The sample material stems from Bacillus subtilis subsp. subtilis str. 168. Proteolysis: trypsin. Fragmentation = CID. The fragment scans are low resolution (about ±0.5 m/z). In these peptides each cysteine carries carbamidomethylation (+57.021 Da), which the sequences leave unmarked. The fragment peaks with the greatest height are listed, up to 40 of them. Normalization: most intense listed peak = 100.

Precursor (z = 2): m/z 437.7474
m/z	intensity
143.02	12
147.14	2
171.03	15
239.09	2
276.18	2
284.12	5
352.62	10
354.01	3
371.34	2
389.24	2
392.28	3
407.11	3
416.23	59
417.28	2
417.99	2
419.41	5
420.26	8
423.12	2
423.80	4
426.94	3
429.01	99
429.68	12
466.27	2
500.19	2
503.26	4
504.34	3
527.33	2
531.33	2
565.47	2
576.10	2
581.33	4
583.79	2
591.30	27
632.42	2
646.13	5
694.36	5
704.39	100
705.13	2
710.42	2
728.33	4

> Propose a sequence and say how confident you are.
* AVISEVEK (0.99)

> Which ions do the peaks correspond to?
143.02 [a2], 171.03 [b2], 276.18 [y2], 284.12 [b3], 352.62 [y6^2], 429.01 [prec-18^2], 429.68 [prec-17^2], 581.33 [b6-18], 591.30 [y5], 704.39 [y6], 728.33 [b7]

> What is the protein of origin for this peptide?
Phosphoglucosamine mutase (glmM, O34824), residues 392 to 399.

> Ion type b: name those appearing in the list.
b2, b3 and b7.

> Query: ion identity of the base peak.
m/z 704.39 is identified as y6, representing the last 6 residues (ISEVEK), charge 1+.

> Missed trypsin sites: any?
No missed sites.